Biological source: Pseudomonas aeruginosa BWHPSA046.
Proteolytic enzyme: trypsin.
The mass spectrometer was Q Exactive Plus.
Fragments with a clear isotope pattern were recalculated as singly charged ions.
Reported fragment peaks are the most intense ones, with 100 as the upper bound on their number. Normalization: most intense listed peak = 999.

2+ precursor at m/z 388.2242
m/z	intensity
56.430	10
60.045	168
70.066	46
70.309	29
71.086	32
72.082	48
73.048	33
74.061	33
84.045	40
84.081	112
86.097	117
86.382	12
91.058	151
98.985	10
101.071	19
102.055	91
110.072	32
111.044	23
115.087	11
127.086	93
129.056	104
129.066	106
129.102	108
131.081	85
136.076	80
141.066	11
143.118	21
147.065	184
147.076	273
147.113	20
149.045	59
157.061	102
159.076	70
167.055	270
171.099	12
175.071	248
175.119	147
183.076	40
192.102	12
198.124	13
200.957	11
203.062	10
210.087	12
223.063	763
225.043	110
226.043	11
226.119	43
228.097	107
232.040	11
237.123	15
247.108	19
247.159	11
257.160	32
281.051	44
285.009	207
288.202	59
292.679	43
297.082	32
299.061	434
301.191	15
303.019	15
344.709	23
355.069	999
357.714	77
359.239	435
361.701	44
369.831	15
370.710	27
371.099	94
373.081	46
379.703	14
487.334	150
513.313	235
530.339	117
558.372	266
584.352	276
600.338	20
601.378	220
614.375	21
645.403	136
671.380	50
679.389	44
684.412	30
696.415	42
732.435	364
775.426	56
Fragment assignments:
  175.119 y1
  288.202 y2
  359.239 y3
  530.339 y4
  601.378 y5
  301.191 y5(2+)
  344.709 y6(2+)
  175.071 b2
  513.313 y4-17
  257.160 y4-17(2+)
  584.352 y5-17
  292.679 y5-17(2+)
  671.380 y6-17
  157.061 b2-18
  228.097 b3-18
  60.045 a1
  147.076 a2
  86.097 imm L/I
Best candidate: SSAK[+43.0058]ALR (0.90)
Chemical formula: C31H58N12O11
Monoisotopic mass: 774.4348 Da
Explained intensity: 30%
Backbone bonds with an ion: 6 of 6
Measured neutral mass: 774.434 Da
Order not shown by the fragments: none